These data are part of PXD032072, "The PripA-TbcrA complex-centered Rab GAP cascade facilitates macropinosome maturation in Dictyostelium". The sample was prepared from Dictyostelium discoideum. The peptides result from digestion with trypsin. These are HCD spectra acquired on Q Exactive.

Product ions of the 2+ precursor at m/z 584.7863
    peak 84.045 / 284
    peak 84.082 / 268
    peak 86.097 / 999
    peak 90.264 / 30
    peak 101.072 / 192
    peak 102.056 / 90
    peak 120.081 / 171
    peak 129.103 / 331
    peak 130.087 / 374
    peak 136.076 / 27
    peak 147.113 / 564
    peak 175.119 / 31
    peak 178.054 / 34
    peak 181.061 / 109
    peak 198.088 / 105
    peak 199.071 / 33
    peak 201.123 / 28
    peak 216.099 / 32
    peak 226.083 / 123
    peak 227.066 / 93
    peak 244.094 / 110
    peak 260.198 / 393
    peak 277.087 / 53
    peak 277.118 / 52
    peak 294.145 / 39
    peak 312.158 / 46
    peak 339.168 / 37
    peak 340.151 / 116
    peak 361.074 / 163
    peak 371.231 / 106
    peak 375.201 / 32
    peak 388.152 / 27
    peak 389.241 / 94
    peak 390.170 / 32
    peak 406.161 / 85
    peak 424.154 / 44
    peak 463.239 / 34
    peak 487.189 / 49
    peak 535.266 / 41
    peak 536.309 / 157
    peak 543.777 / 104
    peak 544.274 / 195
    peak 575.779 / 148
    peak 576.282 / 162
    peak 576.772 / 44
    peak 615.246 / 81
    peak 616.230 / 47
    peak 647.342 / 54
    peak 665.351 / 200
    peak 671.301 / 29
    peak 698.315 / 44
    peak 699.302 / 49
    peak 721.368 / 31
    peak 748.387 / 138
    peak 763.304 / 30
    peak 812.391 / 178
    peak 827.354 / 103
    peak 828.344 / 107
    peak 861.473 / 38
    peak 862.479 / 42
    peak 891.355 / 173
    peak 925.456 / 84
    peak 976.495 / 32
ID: QDLM(ox)EFEIK - 99%
Modifications: oxidation on M4; Chemical formula: C51H81N11O18S; Calculated mass: 1167.5482 Da; Error: +8.4 ppm; Share of listed intensity explained: 81%; Source protein: PH domain-containing protein DDB_G0275795 (DDB_G0275795, Q1ZXL0); Protein's organism: Dictyostelium discoideum; Observed mass: 1167.558 Da
Assigned peaks:
    peak 84.045 / 284 immonium E-H2O
    peak 84.082 / 268 immonium K-NH3
    peak 86.097 / 999 immonium L/I
    peak 90.264 / 30 ?
    peak 101.072 / 192 a1
    peak 102.056 / 90 immonium E
    peak 120.081 / 171 immonium F
    peak 129.103 / 331 y1-H2O
    peak 130.087 / 374 y1-NH3
    peak 136.076 / 27 ?
    peak 147.113 / 564 y1
    peak 175.119 / 31 ?
    peak 178.054 / 34 ?
    peak 181.061 / 109 ?
    peak 198.088 / 105 ?
    peak 199.071 / 33 ?
    peak 201.123 / 28 ?
    peak 216.099 / 32 a2
    peak 226.083 / 123 b2-H2O
    peak 227.066 / 93 b2-NH3
    peak 244.094 / 110 b2
    peak 260.198 / 393 y2
    peak 277.087 / 53 int(M(ox)E)
    peak 277.118 / 52 int(EF)
    peak 294.145 / 39 ?
    peak 312.158 / 46 ?
    peak 339.168 / 37 b3-H2O
    peak 340.151 / 116 b3-NH3
    peak 361.074 / 163 ?
    peak 371.231 / 106 y3-H2O
    peak 375.201 / 32 ?
    peak 388.152 / 27 int(EFE-H2O)
    peak 389.241 / 94 y3
    peak 390.170 / 32 int(LM(ox)E)
    peak 406.161 / 85 int(EFE)
    peak 424.154 / 44 int(M(ox)EF)
    peak 463.239 / 34 y7++
    peak 487.189 / 49 b4-NH3
    peak 535.266 / 41 ?
    peak 536.309 / 157 y4
    peak 543.777 / 104 ?
    peak 544.274 / 195 ?
    peak 575.779 / 148 precursor-H2O++
    peak 576.282 / 162 precursor-H2O++ isotope
    peak 576.772 / 44 ?
    peak 615.246 / 81 b5-H2O
    peak 616.230 / 47 b5-NH3
    peak 647.342 / 54 y5-H2O
    peak 665.351 / 200 y5
    peak 671.301 / 29 ?
    peak 698.315 / 44 ?
    peak 699.302 / 49 ?
    peak 721.368 / 31 ?
    peak 748.387 / 138 y6-CH4SO
    peak 763.304 / 30 b6-NH3
    peak 812.391 / 178 y6
    peak 827.354 / 103 ?
    peak 828.344 / 107 ?
    peak 861.473 / 38 y7-CH4SO
    peak 862.479 / 42 y7-CH4SO isotope
    peak 891.355 / 173 b7-H2O
    peak 925.456 / 84 ?
    peak 976.495 / 32 y8-CH4SO